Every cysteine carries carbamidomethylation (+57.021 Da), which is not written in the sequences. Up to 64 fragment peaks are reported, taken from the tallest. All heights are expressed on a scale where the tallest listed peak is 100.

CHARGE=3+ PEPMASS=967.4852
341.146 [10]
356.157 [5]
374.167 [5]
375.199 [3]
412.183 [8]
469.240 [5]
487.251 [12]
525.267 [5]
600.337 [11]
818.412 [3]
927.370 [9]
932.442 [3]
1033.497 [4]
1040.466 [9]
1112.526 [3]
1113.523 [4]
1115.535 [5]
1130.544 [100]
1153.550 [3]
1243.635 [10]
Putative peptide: IMPGIENAREQGIDAQGPVPADTAFFR - toss-up
Annotated peaks: 1130.544 = b(22)^2+

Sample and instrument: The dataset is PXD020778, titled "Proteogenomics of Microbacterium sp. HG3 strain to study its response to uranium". The biological source of the sample is Microbacterium sp. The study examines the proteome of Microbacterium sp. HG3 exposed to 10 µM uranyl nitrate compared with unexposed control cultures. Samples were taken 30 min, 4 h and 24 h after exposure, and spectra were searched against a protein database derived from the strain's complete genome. Experimental condition: strain: HG3. Protease for the digest: trypsin. These spectra were measured on Q Exactive HF.